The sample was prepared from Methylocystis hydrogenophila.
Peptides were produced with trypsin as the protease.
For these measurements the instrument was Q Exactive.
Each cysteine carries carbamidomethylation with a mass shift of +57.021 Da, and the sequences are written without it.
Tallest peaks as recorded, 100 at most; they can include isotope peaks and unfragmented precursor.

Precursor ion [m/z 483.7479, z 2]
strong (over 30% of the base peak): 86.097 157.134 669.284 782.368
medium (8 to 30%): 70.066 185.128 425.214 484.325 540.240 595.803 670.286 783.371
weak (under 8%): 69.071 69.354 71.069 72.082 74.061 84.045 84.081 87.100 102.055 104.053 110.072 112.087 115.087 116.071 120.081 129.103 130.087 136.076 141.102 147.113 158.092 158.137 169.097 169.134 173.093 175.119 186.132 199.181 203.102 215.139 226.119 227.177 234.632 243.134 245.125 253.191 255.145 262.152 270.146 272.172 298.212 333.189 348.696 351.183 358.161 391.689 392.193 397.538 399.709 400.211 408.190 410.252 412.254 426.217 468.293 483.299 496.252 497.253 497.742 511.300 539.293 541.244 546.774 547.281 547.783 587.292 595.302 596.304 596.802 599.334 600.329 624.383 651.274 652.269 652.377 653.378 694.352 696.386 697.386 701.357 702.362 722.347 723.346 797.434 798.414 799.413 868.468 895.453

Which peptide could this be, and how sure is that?
- ALIEDYSR	99%

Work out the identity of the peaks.
* 84.05 = immonium E-H2O
* 86.10 = immonium L/I
* 87.10 = immonium L/I isotope
* 102.06 = immonium E
* 112.09 = immonium R-NH3
* 136.08 = immonium Y
* 157.13 = a2+
* 158.09 = y1-NH3+
* 158.14 = a2+ isotope
* 175.12 = y1+
* 185.13 = b2+
* 186.13 = b2+ isotope
* 199.18 = internal-LI-CO
* 215.14 = internal-IE-CO
* 227.18 = internal-LI
* 243.13 = internal-IE
* 245.13 = y2-NH3+
* 262.15 = y2+
* 298.21 = b3+
* 358.16 = internal-IED
* 391.69 = y6++
* 392.19 = y6++ isotope
* 408.19 = y3-NH3+
* 425.21 = y3+
* 426.22 = y3+ isotope
* 540.24 = y4+
* 541.24 = y4+ isotope
* 651.27 = y5-H2O+
* 669.28 = y5+
* 670.29 = y5+ isotope
* 782.37 = y6+
* 783.37 = y6+ isotope
* 895.45 = y7+

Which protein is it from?
Branched-chain-amino-acid aminotransferase (ilvE, A0A3G8M6S6, Methylocystis rosea), residues 279 to 286.

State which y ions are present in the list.
y1, y2, y3, y4, y5, y6 and y7.

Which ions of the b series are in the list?
b2 and b3.